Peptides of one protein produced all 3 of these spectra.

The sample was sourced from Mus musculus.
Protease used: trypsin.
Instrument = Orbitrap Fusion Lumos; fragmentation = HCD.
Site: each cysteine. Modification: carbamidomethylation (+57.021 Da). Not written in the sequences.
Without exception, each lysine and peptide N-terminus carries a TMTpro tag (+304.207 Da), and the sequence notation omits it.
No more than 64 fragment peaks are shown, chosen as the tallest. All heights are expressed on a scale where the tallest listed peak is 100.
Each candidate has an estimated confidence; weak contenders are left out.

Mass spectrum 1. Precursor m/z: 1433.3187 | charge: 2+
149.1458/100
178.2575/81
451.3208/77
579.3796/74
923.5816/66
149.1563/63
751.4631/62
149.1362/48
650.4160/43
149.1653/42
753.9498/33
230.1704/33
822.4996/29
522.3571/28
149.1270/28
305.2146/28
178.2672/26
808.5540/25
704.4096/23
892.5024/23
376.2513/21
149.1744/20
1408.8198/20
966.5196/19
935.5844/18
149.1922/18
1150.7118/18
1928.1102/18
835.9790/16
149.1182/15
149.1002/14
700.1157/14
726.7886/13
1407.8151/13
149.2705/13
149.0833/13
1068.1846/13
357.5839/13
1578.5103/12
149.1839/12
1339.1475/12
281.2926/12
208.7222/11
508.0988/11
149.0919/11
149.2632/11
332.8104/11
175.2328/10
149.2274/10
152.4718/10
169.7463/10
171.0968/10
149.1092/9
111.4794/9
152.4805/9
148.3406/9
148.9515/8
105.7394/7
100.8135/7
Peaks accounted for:
  451.3208 y1
  522.3571 y2
  579.3796 y3
  650.4160 y4
  751.4631 y5
  822.4996 y6
  935.5844 y7
  376.2513 b1
  808.5540 b2
  923.5816 b3
  1150.7118 b5
  1407.8151 b7
  892.5024 b10^2+
  305.2146 intact tag
  1408.8198 b7 isotope
Possible identities:
1) AKDINQEVYNFLATAGAK	0.99

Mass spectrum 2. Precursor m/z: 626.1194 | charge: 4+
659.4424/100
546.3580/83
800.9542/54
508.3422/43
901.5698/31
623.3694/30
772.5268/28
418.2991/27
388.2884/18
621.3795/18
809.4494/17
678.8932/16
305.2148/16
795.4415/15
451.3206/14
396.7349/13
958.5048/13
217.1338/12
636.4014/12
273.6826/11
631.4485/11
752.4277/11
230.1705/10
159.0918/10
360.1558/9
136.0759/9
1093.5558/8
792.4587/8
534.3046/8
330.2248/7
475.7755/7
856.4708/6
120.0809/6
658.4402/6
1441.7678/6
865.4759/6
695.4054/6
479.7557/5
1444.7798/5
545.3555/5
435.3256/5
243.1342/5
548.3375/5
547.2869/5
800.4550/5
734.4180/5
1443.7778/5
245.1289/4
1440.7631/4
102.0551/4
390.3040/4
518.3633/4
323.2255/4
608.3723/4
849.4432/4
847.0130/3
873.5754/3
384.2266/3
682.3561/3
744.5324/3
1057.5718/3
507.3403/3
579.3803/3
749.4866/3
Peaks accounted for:
  451.3206 y1
  508.3422 y2
  623.3694 y3
  809.4494 y4
  621.3795 y5^2+
  678.8932 y6^2+
  752.4277 y7^2+
  800.9542 y8^2+
  534.3046 y8^3+
  865.4759 y9^2+
  418.2991 b1
  546.3580 b2
  659.4424 b3
  772.5268 b4
  901.5698 b5
  847.0130 b9^2+
  856.4708 y9-H2O^2+
  390.3040 a1
  518.3633 a2
  631.4485 a3
  744.5324 a4
  873.5754 a5
  217.1338 internal-PF-CO
  243.1342 internal-LE
  245.1289 internal-PF
  360.1558 internal-PFD
  548.3375 internal-DK
  695.4054 internal-FDK
  734.4180 internal-DKW
  792.4587 internal-PFDK
  849.4432 internal-DKWD
  102.0551 imm(E)
  120.0809 imm(F)
  159.0918 imm(W)
  305.2148 intact tag
Possible identities:
1) LQLLEPFDKWDGK	0.99

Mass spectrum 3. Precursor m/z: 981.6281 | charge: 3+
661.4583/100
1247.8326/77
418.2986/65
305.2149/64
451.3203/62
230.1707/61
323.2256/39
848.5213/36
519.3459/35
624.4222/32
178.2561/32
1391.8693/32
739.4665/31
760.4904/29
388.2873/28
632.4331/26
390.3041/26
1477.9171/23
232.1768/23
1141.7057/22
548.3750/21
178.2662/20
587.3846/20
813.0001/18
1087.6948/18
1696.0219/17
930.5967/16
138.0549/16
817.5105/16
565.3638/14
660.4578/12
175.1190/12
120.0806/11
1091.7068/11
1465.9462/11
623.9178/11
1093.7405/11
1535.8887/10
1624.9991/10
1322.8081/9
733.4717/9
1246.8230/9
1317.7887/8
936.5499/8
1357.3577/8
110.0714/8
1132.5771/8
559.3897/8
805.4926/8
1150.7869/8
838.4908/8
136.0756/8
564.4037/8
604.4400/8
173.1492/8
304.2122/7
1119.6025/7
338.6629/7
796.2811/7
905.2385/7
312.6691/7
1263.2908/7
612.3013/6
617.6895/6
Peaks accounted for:
  451.3203 y1
  564.4037 y2
  661.4583 y3
  1150.7869 y5
  1247.8326 y6
  624.4222 y6^2+
  1465.9462 y8
  733.4717 y8^2+
  1263.2908 y15^2+
  418.2986 b1
  519.3459 b2
  632.4331 b3
  760.4904 b4
  817.5105 b5
  930.5967 b6
  1477.9171 b8
  739.4665 b8^2+
  1624.9991 b9
  813.0001 b9^2+
  1696.0219 b10
  848.5213 b10^2+
  1141.7057 b13^2+
  390.3041 a1
  604.4400 a3
  587.3846 internal-PGK
  120.0806 imm(F)
  305.2149 intact tag
Possible identities:
1) LTIQGLKDFAPGKPLK	0.99

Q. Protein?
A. Aconitate hydratase, mitochondrial (Aco2, Q99KI0).

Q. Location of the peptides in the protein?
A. AKDINQEVYNFLATAGAK (143-160), LQLLEPFDKWDGK (565-577), LTIQGLKDFAPGKPLK (724-739).

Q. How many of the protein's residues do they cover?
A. The coverage comes to 47 of 780 residues, or 6%.